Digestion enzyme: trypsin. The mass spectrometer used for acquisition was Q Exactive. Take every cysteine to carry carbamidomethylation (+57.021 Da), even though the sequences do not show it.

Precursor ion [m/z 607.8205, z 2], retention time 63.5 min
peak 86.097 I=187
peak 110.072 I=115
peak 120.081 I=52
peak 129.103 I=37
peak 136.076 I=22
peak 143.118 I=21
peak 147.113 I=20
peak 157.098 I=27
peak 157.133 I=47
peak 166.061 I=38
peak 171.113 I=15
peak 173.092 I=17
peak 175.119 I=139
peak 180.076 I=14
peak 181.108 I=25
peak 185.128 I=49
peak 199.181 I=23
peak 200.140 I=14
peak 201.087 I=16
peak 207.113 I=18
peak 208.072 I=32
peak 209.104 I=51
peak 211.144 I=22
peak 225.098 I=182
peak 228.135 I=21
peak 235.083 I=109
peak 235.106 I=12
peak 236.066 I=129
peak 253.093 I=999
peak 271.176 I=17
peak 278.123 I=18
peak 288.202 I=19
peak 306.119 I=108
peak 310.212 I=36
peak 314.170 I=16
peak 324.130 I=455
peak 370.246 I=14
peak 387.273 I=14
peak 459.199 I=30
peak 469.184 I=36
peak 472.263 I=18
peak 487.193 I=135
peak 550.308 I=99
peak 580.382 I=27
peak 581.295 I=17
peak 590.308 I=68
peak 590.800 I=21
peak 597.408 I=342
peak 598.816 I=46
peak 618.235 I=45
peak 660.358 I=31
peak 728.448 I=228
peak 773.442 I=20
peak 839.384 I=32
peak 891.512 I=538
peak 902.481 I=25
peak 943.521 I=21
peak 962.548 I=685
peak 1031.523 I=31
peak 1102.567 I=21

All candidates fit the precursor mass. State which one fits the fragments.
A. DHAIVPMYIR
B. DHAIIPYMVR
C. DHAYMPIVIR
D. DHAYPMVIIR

C fits best.

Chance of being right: 99%
Fragment matches:
86.097  imm L/I
110.072  imm H
136.076  imm Y
175.119  y1
181.108  internal HA-CO
207.113  internal AY-CO
209.104  internal HA
211.144  internal PI
225.098  a2
235.083  b2-H2O
235.106  internal AY
253.093  b2
271.176  y2-NH3
288.202  y2
306.119  b3-H2O
310.212  internal PIV
324.130  b3
370.246  y3-NH3
387.273  y3
459.199  a4
469.184  b4-H2O
487.193  b4
550.308  y9²⁺
580.382  y5-NH3
597.408  y5
598.816  precursor-H2O²⁺
618.235  b5
728.448  y6
891.512  y7
962.548  y8